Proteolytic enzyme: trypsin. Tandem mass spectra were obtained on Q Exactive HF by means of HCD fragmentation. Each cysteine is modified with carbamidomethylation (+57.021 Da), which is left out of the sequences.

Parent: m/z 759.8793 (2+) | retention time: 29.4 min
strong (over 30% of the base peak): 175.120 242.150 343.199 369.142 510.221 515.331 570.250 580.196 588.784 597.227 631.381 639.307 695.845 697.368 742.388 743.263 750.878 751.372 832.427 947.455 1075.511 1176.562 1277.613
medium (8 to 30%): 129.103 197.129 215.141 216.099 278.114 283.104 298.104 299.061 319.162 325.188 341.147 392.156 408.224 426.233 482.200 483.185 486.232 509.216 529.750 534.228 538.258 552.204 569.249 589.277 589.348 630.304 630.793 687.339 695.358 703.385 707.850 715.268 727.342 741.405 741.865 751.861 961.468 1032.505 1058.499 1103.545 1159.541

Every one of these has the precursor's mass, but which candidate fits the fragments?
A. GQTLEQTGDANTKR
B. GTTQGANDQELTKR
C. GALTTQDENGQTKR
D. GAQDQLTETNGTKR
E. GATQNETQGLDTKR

C
Matching the b and y ions to the spectrum gives 2 for A, 1 for B, 15 for C, 2 for D and 2 for E.

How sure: 99%
Assigned peaks: 175.120 [y(1)]; 197.129 [LT-H2O internal]; 215.141 [LT internal]; 242.150 [b(3)]; 325.188 [b(4)-H2O]; 343.199 [b(4)]; 426.233 [b(5)-H2O]; 529.750 [y(9)-NH3 2+]; 538.258 [y(9) 2+]; 588.784 [y(10) 2+]; 589.348 [y(5)]; 630.304 [y(11)-H2O 2+]; 630.793 [y(11)-NH3 2+]; 639.307 [y(11) 2+]; 687.339 [b(7)]; 695.845 [y(12) 2+]; 703.385 [y(6)]; 750.878 [precursor-H2O 2+]; 751.372 [precursor-NH3 2+]; 832.427 [y(7)]; 947.455 [y(8)]; 1058.499 [y(9)-NH3]; 1075.511 [y(9)]; 1159.541 [y(10)-NH3]; 1176.562 [y(10)]; 1277.613 [y(11)]